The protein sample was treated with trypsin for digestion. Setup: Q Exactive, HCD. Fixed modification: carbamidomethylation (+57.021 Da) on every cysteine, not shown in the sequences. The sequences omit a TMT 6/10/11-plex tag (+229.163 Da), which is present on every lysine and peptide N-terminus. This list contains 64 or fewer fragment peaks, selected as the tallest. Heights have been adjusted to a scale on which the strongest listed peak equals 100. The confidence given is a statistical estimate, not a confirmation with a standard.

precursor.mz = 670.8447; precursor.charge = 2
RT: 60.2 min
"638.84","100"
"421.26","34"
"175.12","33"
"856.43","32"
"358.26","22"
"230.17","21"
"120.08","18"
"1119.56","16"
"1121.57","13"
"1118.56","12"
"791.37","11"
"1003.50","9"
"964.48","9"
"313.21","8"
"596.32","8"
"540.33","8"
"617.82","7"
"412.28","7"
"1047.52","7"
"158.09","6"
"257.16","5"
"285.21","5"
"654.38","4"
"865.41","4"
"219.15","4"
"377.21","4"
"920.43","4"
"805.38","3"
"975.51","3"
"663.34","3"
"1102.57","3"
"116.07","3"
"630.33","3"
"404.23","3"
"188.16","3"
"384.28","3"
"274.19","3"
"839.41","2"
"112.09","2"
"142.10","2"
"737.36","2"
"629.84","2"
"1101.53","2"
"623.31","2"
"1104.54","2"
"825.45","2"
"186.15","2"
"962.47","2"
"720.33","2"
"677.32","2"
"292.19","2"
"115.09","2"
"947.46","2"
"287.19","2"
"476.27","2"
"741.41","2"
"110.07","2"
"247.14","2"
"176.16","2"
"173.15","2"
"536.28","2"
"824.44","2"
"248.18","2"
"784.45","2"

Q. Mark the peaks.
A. 175.12 is y1 +R; 274.19 is y2 +V; 421.26 is y3 +F; 536.28 is y4 +D; 623.31 is y5 +S; 737.36 is y6 +N; 865.41 is y7 +Q; 964.48 is y8 +V; 377.21 is b1 +M[Oxidation]; 476.27 is b2 +V; 920.43 is b6; 158.09 is y1-NH3; 257.16 is y2-NH3; 404.23 is y3-NH3; 720.33 is y6-NH3; 947.46 is y8-NH3; 412.28 is b2-CH4SO; 540.33 is b3-CH4SO; 654.38 is b4-CH4SO; 741.41 is b5-CH4SO; 856.43 is b6-CH4SO; 1003.50 is b7-CH4SO; 1102.57 is b8-CH4SO; 638.84 is precursor-CH4SO 2+; 112.09 is R-NH3 immonium; 120.08 is F immonium; 230.17 is cleaved tag

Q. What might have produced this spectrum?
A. {"M[Oxidation]VQNSDFVR": "99%"}

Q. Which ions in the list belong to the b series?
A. b1, b2 and b6.

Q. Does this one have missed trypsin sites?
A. Zero missed sites.

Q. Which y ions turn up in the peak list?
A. y1, y2, y3, y4, y5, y6, y7 and y8.